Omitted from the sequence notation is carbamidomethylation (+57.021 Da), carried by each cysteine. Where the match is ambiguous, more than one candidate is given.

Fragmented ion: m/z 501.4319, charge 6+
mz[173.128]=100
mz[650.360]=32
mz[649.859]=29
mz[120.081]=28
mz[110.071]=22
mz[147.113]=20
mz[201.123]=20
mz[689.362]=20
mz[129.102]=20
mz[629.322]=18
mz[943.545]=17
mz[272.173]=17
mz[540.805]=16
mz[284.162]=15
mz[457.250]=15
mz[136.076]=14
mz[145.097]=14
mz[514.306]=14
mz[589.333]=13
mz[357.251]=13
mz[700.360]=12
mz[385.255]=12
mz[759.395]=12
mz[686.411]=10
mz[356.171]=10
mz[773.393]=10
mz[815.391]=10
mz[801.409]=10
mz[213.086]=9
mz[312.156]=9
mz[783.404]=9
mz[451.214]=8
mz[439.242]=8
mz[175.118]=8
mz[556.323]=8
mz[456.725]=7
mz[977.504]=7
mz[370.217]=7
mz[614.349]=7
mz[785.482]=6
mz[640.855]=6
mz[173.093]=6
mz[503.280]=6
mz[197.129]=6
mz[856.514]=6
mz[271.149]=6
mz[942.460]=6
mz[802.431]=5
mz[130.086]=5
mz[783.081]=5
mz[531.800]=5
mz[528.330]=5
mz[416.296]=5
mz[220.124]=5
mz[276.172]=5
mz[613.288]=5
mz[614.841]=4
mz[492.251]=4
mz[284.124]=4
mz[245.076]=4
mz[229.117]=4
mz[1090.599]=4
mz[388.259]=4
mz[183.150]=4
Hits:
1) RNVSVTAYRPLGGSGGGFHLMDDTVIRK, probability 0.90
Chemical formula: C130H211N41O39S | Monoisotopic mass: 3002.5509 Da | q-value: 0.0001 | Observed mass: 3002.548 Da | Residues whose order the peaks leave open: R1-N2, Y8-S14, G15-H19, M21-V25, I26-R27
Fragment assignments:
| m/z | ion |
|---|---|
| 110.07 | immonium H |
| 120.08 | immonium F |
| 129.10 | y1-18 |
| 130.09 | y1-17 |
| 136.08 | immonium Y |
| 147.11 | y1 |
| 220.12 | b4-18^2+ |
| 271.15 | b2 |
| 370.22 | b3 |
| 416.30 | y3 |
| 439.24 | b4-18 |
| 457.25 | b4 |
| 492.25 | TAYR internal |
| 556.32 | b5 |
| 759.40 | y21^3+ |
| 773.39 | y14^2+ |
| 783.08 | y22^3+ |
| 977.50 | y8 |
| 1090.60 | y9 |

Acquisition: Species in the dataset: Homo sapiens and Mus musculus. The sample: strain: C57BL/6; material: cerebellum; genotype: wild type; extract: whole tissue lysate (8 M urea); method: Orbitrap Exploris 480. Proteolysis was carried out with trypsin. Fragmentation = HCD.